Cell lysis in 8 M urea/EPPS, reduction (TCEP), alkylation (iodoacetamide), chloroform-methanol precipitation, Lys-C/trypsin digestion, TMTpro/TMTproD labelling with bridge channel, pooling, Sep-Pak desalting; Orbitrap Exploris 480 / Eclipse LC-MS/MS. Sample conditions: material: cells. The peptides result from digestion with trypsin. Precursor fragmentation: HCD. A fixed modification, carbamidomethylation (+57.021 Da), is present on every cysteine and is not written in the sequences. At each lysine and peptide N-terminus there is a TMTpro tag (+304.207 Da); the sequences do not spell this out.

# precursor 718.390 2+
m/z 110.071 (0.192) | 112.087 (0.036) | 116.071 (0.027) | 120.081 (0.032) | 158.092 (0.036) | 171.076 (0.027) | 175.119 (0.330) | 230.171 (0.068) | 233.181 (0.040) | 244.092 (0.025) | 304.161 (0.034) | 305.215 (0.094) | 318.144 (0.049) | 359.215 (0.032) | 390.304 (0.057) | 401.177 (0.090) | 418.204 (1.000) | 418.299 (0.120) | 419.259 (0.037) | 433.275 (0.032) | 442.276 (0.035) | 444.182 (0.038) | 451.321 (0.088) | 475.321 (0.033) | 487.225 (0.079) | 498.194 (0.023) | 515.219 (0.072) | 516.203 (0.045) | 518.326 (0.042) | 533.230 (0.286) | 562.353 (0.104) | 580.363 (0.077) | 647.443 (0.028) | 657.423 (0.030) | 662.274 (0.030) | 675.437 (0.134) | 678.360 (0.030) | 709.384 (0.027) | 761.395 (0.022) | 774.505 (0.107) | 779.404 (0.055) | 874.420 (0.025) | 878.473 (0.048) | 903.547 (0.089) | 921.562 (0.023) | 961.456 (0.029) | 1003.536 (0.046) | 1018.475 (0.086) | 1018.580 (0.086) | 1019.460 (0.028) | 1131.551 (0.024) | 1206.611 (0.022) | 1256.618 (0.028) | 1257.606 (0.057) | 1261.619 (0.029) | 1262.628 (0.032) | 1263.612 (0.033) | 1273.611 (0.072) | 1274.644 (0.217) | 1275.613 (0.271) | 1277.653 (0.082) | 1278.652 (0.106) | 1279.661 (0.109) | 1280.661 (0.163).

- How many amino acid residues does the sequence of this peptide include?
  Residue count: 10.

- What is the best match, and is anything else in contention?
  LGSLVEN(deam)NER
Probability: 99%

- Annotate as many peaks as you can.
  immonium R-NH3 112.087, y1-NH3 158.092, y1 175.119, int. NE 244.092, y2 304.161, tag ion 305.215, a1 390.304, y3-NH3 401.177, y3 418.204, b1 418.299, b2 475.321, y4-H2O 515.219, y4-NH3 516.203, y4 533.230, b3 562.353, a4 647.443, b4-H2O 657.423, y5 662.274, b4 675.437, precursor-H2O^2 709.384, b5 774.505, y7 874.420, b6 903.547, y8 961.456, y9 1018.475, b7 1018.580

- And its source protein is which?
  Eukaryotic translation initiation factor 3 subunit C-like protein (EIF3CL, B5ME19), residues 864 to 873; the same sequence is also encoded elsewhere (other genes: 1).

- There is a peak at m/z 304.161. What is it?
  The ion at m/z 304.161 is y2, corresponding to the last 2 residues (ER), charge 1+.

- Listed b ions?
  b1, b2, b3, b4, b5, b6 and b7.